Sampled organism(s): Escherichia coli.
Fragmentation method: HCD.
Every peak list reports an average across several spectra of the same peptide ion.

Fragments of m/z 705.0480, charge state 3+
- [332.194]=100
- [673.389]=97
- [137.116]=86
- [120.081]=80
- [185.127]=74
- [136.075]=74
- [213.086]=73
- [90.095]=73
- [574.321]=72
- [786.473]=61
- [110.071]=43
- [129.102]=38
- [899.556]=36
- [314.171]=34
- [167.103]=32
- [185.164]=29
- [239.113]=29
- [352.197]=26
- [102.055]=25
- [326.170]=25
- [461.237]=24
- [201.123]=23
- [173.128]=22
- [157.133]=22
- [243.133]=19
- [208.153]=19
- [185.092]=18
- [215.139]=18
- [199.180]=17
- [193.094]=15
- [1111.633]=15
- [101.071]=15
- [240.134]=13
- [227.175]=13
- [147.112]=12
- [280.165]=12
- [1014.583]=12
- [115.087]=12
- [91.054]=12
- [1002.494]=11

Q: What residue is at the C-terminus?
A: R, that is, arginine.

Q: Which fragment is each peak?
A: y1 +R[Label:13C(6)15N(4)] (185.127); y2 +F (332.194); y3 +E (461.237); y4 +L (574.321); y5 +V (673.389); y6 +L (786.473); y7 +L (899.556); y8 +D (1014.583); y9 +P (1111.633); b2 +AK[Label:13C(6)15N(2)] (208.153); b9 (1002.494); internal TV-CO (173.128); internal PD-CO (185.092); internal LL-CO (199.180); internal TV (201.123); internal PD (213.086); internal LE-CO (215.139); internal LL (227.175); internal LE (243.133); internal PDL (326.170); imm E (102.055); imm F (120.081); imm Y (136.075)

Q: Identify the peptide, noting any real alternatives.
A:
* AK[Label:13C(6)15N(2)]TVYSTENPDLLVLEFR[Label:13C(6)15N(4)]: high

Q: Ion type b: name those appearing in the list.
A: b2 and b9.

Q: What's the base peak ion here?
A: m/z 332.194 is due to y2, that is, the last 2 residues (FR), charge 1+.

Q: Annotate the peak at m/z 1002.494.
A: m/z 1002.494 = b9; the first 9 residues (AKTVYSTEN), charge 1+.

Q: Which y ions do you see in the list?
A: y1, y2, y3, y4, y5, y6, y7, y8 and y9.